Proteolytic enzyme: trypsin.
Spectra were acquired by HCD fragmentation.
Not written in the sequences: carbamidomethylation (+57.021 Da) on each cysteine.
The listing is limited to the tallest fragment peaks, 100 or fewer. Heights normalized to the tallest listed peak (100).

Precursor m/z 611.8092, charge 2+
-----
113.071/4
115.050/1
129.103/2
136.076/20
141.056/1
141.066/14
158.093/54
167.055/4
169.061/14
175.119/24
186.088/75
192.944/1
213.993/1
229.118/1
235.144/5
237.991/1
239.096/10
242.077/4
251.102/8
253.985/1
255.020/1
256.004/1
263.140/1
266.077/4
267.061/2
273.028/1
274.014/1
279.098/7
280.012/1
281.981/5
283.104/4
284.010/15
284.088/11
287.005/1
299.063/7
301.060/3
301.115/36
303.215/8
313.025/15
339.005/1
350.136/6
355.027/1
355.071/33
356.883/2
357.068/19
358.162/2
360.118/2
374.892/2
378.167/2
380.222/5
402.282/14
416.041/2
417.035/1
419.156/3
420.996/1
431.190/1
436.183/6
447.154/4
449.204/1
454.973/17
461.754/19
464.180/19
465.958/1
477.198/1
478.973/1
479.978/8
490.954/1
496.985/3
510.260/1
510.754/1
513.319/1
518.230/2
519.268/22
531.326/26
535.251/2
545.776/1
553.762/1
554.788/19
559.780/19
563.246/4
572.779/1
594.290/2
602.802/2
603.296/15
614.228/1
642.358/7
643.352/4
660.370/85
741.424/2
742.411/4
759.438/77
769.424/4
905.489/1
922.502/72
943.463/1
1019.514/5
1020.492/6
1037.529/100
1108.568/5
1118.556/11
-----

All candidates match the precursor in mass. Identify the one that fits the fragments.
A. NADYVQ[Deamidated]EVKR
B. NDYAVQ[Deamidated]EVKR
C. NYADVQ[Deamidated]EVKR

Answer: A, NADYVQ[Deamidated]EVKR. How many b and y ions does each candidate match? 17 for A, 11 for B and 11 for C.

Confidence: 99%
Peaks accounted for:
imm(Y): 136.076
a2+: 158.093
b2-NH3+: 169.061
y1+: 175.119
b2+: 186.088
int VQ[Deamidated]: 229.118
int YV-CO: 235.144
int DY-CO: 251.102
int YV: 263.140
int DY: 279.098
b3-H2O+: 283.104
b3-NH3+: 284.088
b3+: 301.115
y2+: 303.215
int ADY: 350.136
int VQ[Deamidated]E: 358.162
int DYV: 378.167
y6++: 380.222
y3+: 402.282
a4+: 436.183
b4-NH3+: 447.154
int ADYV: 449.204
y7++: 461.754
b4+: 464.180
y8-H2O++: 510.260
y8-NH3++: 510.754
y4-H2O+: 513.319
y8++: 519.268
y4+: 531.326
a5+: 535.251
y9++: 554.788
b5+: 563.246
precursor-H2O++: 602.802
precursor-NH3++: 603.296
y5-H2O+: 642.358
y5+: 660.370
y6-H2O+: 741.424
y6-NH3+: 742.411
y6+: 759.438
y7+: 922.502
y8-H2O+: 1019.514
y8+: 1037.529
y9+: 1108.568